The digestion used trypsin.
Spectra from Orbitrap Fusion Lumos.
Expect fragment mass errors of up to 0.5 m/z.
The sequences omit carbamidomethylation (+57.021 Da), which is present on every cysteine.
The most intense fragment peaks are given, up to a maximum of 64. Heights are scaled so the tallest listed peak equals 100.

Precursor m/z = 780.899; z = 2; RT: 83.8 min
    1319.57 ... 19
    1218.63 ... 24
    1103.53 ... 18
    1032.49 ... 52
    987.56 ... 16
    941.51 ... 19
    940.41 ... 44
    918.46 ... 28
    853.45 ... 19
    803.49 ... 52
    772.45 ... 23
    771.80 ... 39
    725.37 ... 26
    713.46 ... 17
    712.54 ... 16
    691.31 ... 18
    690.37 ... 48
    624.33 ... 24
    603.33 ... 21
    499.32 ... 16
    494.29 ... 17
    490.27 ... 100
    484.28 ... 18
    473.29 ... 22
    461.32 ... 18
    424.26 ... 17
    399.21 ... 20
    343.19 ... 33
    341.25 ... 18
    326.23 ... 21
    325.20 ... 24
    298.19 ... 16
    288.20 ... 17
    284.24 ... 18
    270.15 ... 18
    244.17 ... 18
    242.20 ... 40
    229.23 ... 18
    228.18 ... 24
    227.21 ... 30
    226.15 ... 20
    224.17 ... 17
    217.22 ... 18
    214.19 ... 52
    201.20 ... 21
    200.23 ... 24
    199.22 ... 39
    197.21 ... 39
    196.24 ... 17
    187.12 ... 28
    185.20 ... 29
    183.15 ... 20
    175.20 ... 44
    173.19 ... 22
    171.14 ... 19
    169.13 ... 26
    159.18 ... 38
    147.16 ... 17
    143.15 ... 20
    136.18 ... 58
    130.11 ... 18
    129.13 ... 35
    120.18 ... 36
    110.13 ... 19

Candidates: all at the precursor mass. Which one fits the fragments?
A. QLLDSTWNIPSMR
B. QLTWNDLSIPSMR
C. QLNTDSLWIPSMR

Option B.

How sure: 0.99
Interpreted peaks: 175.20 [y1] | 490.27 [y4] | 603.33 [y5] | 690.37 [y6] | 803.49 [y7] | 918.46 [y8] | 1032.49 [y9] | 1218.63 [y10] | 1319.57 [y11] | 242.20 [b2] | 343.19 [b3] | 288.20 [y2-H2O] | 473.29 [y4-NH3] | 224.17 [b2-H2O] | 325.20 [b3-H2O] | 853.45 [b7-H2O] | 940.41 [b8-H2O] | 214.19 [a2] | 771.80 [parent-H2O++] | 159.18 [imm(W)] | 691.31 [y6 M+1]